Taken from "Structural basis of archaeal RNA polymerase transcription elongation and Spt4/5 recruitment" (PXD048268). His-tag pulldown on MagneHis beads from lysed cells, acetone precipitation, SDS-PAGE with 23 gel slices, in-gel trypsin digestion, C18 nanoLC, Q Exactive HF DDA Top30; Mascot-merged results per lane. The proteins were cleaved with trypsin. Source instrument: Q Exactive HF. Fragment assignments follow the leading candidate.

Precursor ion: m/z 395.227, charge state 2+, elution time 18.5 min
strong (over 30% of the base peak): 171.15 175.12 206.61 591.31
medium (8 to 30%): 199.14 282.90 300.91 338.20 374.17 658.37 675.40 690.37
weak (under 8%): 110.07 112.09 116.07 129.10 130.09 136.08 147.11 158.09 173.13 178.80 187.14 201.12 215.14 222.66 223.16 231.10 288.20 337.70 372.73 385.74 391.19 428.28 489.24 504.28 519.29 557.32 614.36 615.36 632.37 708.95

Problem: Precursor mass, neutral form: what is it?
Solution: Computed: 788.439 Da. Method: (m/z − 1.00728) × 2.

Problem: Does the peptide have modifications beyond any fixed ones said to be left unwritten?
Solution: The answer is no.

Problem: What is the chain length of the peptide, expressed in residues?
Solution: Peptide length = 7 residues.

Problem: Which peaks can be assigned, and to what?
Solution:
175.12 y1+
391.19 y3+
504.28 y4+
591.31 y5+
690.37 y6+
199.14 b2+
158.09 y1-NH3+
374.17 y3-NH3+
171.15 a2+
173.13 internal SI-CO
187.14 internal IT-CO
201.12 internal SI
215.14 internal IT
112.09 imm(R-NH3)

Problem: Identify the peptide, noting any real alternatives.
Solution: VVSITDR [very high, 99%]

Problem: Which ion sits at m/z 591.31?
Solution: For m/z 591.31, the assignment is y5+: the last 5 residues (SITDR), charge 1+.